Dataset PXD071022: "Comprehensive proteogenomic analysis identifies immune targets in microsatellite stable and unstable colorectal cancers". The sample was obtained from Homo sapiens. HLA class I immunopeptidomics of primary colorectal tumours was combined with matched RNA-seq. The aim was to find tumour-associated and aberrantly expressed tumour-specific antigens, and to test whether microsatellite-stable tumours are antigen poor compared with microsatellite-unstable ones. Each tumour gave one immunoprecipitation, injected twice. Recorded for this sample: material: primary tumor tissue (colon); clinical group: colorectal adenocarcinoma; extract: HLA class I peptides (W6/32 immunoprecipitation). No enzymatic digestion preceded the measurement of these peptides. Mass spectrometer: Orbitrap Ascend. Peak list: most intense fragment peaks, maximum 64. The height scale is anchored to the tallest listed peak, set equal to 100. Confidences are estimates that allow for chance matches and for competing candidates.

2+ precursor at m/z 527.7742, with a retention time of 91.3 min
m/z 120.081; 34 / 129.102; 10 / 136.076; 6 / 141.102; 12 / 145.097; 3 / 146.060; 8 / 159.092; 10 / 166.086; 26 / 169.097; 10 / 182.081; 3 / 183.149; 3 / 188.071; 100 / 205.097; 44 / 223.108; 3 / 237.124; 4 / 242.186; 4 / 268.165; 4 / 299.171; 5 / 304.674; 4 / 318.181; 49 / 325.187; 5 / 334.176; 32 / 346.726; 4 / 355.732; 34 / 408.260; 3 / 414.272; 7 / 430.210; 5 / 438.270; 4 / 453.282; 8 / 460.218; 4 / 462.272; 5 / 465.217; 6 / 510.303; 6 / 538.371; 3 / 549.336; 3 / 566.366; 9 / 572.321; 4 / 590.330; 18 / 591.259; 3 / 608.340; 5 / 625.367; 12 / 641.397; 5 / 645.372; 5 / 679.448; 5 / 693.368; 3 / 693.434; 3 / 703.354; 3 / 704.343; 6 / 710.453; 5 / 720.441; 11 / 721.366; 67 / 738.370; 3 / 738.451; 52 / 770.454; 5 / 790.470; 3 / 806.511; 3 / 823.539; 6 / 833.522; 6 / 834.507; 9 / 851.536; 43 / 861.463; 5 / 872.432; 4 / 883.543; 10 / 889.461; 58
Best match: KYGIQMPAF, 99%
Mods: none
Elemental formula: C50H75N11O12S
Calculated monoisotopic mass: 1053.5317 Da
Precursor error: +2.0 ppm
Explained intensity: 34%
Cleavages seen: 5 of 8
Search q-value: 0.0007
Order not fixed by the main ion series: K1-I4
Identified fragments: b6 = 721.366; b8 = 889.461; imm(F) = 120.081; y3 = 334.176; y1 = 166.086; b5 = 590.330; y4 = 465.217; imm(Y) = 136.076; b6-NH3 = 704.343; a8 = 861.463; int. GIQM = 430.210; int. GIQ = 299.171; b4 = 462.272; b8-NH3 = 872.432; y2 = 237.124; b5-H2O = 572.321; b6-H2O = 703.354